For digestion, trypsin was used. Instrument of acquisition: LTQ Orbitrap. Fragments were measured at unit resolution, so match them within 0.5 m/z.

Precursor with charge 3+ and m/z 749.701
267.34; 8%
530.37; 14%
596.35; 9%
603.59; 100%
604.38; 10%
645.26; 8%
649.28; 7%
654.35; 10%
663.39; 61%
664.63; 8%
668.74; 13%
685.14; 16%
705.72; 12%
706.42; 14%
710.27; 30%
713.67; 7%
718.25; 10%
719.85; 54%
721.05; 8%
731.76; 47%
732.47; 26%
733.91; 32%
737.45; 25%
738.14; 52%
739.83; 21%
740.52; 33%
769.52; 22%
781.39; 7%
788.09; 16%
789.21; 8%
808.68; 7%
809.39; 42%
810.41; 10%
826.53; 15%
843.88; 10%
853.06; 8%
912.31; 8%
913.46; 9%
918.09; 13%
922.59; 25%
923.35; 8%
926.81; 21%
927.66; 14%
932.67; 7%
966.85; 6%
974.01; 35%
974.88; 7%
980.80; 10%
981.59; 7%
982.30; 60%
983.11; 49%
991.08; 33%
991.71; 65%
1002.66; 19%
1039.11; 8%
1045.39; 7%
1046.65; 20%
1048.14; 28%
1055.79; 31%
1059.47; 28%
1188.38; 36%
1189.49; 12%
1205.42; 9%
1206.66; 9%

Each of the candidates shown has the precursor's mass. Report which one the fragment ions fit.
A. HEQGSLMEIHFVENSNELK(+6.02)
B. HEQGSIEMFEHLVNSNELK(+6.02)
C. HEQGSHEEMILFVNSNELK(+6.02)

The peptide is HEQGSIEMFEHLVNSNELK(+6.02) (B). How many b and y ions does each candidate match? 13 for A, 21 for B and 12 for C.

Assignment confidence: 99%
Ions assigned:
  530.37 y9++ or b9++
  596.35 y5
  654.35 b11-H2O++
  663.39 b11++
  668.74 y11++
  710.27 y6
  719.85 b12++
  733.91 y12++
  769.52 b13++
  781.39 b7
  809.39 y7
  810.41 y7 isotope
  826.53 b14++
  912.31 b8
  926.81 b16++ or y16++
  991.08 y17++
  991.71 b17++
  1039.11 b18-H2O++
  1048.14 b18++
  1055.79 y18++
  1059.47 y9
  1188.38 b10
  1189.49 b10 isotope